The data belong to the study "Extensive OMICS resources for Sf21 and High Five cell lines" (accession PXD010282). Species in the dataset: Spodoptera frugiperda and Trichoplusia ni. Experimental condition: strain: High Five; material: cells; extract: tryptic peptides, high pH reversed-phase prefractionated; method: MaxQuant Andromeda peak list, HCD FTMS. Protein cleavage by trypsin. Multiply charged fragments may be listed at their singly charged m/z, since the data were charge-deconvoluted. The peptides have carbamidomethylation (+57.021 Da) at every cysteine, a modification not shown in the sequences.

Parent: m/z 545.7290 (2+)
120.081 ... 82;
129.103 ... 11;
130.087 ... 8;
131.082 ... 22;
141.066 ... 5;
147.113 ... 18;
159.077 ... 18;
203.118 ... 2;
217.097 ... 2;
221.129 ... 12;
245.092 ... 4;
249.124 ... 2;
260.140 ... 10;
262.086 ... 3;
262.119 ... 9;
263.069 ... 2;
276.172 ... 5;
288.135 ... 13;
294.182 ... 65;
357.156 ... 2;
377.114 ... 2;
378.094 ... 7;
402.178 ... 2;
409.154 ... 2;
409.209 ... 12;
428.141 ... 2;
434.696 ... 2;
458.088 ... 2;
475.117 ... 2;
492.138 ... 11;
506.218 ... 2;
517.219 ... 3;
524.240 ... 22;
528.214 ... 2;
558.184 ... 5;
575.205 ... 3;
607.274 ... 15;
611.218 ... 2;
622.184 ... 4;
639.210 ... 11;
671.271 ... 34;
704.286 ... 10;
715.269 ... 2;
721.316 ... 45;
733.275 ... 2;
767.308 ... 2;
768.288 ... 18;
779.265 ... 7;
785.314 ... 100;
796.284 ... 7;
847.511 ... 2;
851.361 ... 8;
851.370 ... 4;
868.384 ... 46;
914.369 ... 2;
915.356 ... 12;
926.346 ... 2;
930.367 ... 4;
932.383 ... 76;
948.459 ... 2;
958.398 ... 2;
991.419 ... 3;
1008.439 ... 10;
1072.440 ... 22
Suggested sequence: GTFNM(ox)DDFK
Confidence: 99%
Lower-ranked matches: none close
Theoretical neutral mass: 1089.4437 Da
Mass error: -0.2 ppm
Intensity explained: 84%
Ion assignments: imm(F) (120.081); y1-H2O (129.103); y1-NH3 (130.087); a2 (131.082); b2-H2O (141.066); y1 (147.113); b2 (159.077); internal TF-CO (221.129); internal TF (249.124); internal NM(ox) (262.086); internal FN (262.119); internal M(ox)D (263.069); y2-H2O (276.172); b3-H2O (288.135); y2 (294.182); internal NM(ox)D (377.114); internal M(ox)DD (378.094); b4-H2O (402.178); internal FNM(ox) (409.154); y3 (409.209); internal NM(ox)DD (492.138); y8 2+ (517.219); y4 (524.240); y5-CH4SO (607.274); y5 (671.271); y6-CH4SO (721.316); b7-CH4SO (733.275); y6-H2O (767.308); y6-NH3 (768.288); b7-H2O (779.265); y6 (785.314); y7-CH4SO (868.384); y7-H2O (914.369); y7-NH3 (915.356); y7 (932.383)